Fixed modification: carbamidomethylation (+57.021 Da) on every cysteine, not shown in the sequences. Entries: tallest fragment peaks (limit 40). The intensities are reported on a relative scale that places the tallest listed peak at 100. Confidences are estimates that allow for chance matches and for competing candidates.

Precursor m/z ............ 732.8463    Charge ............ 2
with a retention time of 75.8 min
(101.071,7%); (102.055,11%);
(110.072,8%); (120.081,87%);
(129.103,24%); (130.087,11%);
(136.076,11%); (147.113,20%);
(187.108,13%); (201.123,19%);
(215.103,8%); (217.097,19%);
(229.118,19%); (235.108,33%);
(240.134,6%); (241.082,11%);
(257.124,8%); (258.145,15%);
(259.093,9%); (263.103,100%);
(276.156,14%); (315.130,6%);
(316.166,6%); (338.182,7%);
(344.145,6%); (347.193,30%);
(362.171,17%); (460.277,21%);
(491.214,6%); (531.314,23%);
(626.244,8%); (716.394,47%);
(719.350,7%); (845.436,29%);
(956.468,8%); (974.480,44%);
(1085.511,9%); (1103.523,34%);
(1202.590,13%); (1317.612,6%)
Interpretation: FDVEEEGQALAEK
Chance of being right: 99%
Modifications: none
Chemical formula: C63H97N15O25
Cleavages seen: 11 of 12
Source protein: GCN1 activator of EIF2AK4 (gcn1, A0A8C4H883)
Location: 1133-1145
Organism: Dicentrarchus labrax
Precursor neutral mass: 1463.678 Da
Order taken from the database: G7-Q8
Ion assignments: {"immonium Q": 101.071, "immonium E": 102.055, "immonium F": 120.081, "y_1-H2O": 129.103, "y_1-NH3": 130.087, "y_1": 147.113, "internal-DV-CO": 187.108, "internal-VE-CO": 201.123, "internal-DV": 215.103, "internal-VE": 229.118, "a_2": 235.108, "internal-EE-H2O": 241.082, "internal-GQA": 257.124, "y_2-H2O": 258.145, "internal-EE": 259.093, "b_2": 263.103, "y_2": 276.156, "internal-EGQ": 315.130, "internal-DVE": 344.145, "y_3": 347.193, "b_3": 362.171, "y_4": 460.277, "b_4": 491.214, "y_5": 531.314, "y_7": 716.394, "y_8": 845.436, "y_9-H2O": 956.468, "y_9": 974.480, "y_10-H2O": 1085.511, "y_10": 1103.523, "y_11": 1202.590, "y_12": 1317.612}

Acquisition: Source species: Dicentrarchus labrax. The sample: material: liver; time: 85 days of feeding. The sample was digested using trypsin. Spectrometer: Q Exactive.